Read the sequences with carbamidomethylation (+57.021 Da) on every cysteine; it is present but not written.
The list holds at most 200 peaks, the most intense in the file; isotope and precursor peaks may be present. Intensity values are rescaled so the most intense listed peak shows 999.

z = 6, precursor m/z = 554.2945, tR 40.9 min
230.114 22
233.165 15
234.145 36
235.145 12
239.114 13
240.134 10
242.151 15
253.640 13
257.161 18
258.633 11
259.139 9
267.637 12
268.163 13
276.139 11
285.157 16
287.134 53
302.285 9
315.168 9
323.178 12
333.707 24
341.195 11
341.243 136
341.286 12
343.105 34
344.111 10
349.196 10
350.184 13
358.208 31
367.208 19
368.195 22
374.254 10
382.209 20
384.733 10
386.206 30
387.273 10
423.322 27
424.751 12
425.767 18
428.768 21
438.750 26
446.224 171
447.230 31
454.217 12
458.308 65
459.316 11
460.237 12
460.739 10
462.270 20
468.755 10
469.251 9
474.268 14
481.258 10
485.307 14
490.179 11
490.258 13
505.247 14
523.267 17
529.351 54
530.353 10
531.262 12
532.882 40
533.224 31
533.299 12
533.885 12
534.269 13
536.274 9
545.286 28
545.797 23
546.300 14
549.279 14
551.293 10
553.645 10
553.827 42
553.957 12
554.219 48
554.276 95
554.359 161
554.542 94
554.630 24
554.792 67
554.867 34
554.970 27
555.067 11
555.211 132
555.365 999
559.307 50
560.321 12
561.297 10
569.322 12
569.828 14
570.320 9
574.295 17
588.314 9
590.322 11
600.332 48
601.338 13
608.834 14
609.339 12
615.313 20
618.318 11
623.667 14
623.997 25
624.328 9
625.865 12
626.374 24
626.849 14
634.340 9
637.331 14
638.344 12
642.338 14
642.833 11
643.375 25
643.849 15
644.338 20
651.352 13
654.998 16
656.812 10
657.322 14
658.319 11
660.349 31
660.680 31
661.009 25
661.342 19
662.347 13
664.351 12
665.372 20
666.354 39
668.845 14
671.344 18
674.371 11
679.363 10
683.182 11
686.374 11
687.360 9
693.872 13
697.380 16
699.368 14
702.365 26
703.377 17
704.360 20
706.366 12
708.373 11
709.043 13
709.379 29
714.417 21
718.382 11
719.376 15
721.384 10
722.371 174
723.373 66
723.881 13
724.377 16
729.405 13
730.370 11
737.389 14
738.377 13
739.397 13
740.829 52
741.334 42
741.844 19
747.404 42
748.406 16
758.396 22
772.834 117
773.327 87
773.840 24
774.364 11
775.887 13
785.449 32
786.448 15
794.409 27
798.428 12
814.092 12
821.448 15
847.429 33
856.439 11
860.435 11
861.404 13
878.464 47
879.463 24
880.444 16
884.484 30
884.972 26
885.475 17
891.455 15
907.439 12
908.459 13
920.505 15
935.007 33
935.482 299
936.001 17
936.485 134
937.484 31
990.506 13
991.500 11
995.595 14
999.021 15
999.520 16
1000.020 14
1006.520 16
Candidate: KTHPSVSQAIM[Oxidation]KQTGGTNYRPDLQHAALVR
P(correct): 90%
Formula: C142H234N46O44S | Calculated mass: 3319.7208 Da | Mass error: +0.8 ppm | Intensity explained: 11% | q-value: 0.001 | Order not fixed by the main ion series: K1-H3, P4-S5, V6-S7, Q8-A9, I10-M11, G15-T17, N18-R20, P21-Q24, L28-R30
Fragment ions: 257.161 is y2-NH3; 267.637 is b5-NH3(2+); 333.707 is y6(2+); 349.196 is b3-H2O; 350.184 is b3-NH3; 367.208 is b3; 387.273 is y3; 458.308 is y4; 459.316 is y4 isotope; 460.237 is b9-NH3(2+); 460.739 is b9-NH3(2+) isotope; 468.755 is b9(2+); 529.351 is y5; 530.353 is y5 isotope; 534.269 is b5-NH3; 551.293 is b5; 560.321 is y10(2+); 623.667 is y17(3+); 623.997 is y17(3+) isotope; 624.328 is y17(3+) 2nd isotope; 666.354 is y18(3+); 709.043 is y19(3+); 709.379 is y19(3+) isotope; 718.382 is b13-NH3(2+); 719.376 is b7-H2O; 737.389 is b7; 847.429 is b8-H2O; 884.484 is y16(2+); 884.972 is b17(2+); 885.475 is b17(2+) isotope; 935.007 is y17(2+); 990.506 is y18-NH3(2+); 999.021 is y18(2+); 999.520 is y18(2+) isotope; 1000.020 is y18(2+) 2nd isotope

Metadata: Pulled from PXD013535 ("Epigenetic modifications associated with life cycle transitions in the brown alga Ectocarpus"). The biological material was derived from Ectocarpus siliculosus. Recorded for this sample: strain: Ec32; material: histones from isolated nuclei; extract: acid-extracted histones, SDS-PAGE gel band, protease digest. Digestion protease: trypsin. Fragmentation: HCD; instrument: Q Exactive HF-X.